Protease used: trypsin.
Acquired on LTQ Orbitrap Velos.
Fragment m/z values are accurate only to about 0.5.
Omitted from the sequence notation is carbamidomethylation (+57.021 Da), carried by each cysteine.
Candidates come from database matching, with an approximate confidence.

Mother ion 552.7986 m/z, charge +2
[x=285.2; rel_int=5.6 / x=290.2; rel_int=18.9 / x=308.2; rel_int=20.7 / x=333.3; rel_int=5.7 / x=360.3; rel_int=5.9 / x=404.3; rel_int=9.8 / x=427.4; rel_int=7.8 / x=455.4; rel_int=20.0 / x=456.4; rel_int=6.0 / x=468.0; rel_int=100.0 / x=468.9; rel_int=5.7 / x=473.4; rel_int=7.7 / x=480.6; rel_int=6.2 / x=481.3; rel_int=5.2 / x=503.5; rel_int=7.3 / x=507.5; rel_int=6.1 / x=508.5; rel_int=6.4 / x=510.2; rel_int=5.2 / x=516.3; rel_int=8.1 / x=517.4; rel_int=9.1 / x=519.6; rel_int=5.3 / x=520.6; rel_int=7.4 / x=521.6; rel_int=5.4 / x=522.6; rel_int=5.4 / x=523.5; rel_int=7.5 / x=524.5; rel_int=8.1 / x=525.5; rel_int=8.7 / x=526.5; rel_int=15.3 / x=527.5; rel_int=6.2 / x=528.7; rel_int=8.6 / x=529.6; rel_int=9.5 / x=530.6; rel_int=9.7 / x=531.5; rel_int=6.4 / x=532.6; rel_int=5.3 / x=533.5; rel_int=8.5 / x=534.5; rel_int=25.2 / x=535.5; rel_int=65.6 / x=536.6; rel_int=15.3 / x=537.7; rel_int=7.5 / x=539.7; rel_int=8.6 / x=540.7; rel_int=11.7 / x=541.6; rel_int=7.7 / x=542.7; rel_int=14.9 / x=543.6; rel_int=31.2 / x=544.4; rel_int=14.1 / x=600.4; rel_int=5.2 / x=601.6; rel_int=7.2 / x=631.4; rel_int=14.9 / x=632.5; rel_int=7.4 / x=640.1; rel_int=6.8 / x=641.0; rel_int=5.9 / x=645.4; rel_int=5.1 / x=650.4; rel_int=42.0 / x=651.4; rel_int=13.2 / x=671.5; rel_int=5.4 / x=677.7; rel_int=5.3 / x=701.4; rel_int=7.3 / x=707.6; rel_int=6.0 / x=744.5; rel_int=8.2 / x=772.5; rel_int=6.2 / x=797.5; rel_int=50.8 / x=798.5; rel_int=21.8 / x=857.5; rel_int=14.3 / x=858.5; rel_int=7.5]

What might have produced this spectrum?
GIHFVFATGR
Estimated probability: 99%

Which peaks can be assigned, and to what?
y3 333.3
y4 404.3
y6 650.4
y7 797.5
y8++ 468.0
y9++ 524.5
b3 308.2
b4 455.4
b6 701.4
b7 772.5
b3-H2O 290.2
a4 427.4
a7 744.5
parent-H2O++ 543.6
b4 iso1 456.4
y6 iso1 651.4
y7 iso1 798.5

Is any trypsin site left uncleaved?
No missed sites.

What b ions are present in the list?
b3, b4, b6 and b7.

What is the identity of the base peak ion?
At m/z 468.0: y8++, corresponding to the last 8 residues (HFVFATGR), charge 2+.